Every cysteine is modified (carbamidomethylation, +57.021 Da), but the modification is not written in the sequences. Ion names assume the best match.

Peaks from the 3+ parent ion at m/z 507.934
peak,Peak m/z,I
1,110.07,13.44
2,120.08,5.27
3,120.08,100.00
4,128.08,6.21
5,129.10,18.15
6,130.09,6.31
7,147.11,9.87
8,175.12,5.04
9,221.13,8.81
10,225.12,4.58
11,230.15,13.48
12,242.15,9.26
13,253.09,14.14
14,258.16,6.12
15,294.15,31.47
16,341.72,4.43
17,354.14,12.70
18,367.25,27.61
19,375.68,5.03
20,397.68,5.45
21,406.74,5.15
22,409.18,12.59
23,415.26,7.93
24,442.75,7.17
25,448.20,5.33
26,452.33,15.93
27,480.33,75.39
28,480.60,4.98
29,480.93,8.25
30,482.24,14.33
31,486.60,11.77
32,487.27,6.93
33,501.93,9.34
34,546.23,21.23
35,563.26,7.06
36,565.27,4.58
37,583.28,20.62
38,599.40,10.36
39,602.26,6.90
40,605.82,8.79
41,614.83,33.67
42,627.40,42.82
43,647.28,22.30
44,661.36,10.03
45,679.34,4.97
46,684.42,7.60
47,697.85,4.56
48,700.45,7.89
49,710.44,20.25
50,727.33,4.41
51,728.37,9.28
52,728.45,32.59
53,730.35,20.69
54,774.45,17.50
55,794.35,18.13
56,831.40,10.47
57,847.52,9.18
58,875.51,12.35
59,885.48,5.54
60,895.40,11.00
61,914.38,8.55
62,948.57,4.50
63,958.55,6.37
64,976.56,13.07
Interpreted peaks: 110.07 (H immonium), 120.08 (F immonium), 129.10 (y1-H2O), 130.09 (y1-NH3), 147.11 (y1), 175.12 (b3-H2O++), 230.15 (y2-CH4SO), 253.09 (internal HD), 294.15 (y2), 354.14 (internal THD), 367.25 (b3), 397.68 (y6++), 409.18 (y3), 448.20 (y7++), 452.33 (a4), 480.33 (b4), 482.24 (y4-CH4SO), 486.60 (precursor-CH4SO+++), 501.93 (precursor-H2O+++), 546.23 (y4), 583.28 (y5-CH4SO), 599.40 (a5), 605.82 (b10-H2O++), 614.83 (b10++), 627.40 (b5), 647.28 (y5), 679.34 (b11-H2O++), 700.45 (a6), 710.44 (b6-H2O), 728.45 (b6), 730.35 (y6-CH4SO), 794.35 (y6), 831.40 (y7-CH4SO), 847.52 (a7), 875.51 (b7), 895.40 (y7), 948.57 (a8), 958.55 (b8-H2O), 976.56 (b8)
Best hit: RPLIFTFTHDM(+15.99)K (confidence 0.99)
PTMs: oxidation on M11 | Formula: C70H108N18O18S | Calculated mass: 1520.7810 Da | Observed mass: 1520.780 Da

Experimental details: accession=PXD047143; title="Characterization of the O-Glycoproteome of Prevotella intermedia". Species of origin: Prevotella intermedia ATCC 25611 = DSM 20706. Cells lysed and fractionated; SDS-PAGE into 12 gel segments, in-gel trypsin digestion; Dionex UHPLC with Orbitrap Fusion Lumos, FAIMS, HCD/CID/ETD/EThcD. Conditions of this sample: strain: ATCC 25611. The enzyme used for digestion was trypsin. The peptides were measured on Orbitrap Fusion Lumos.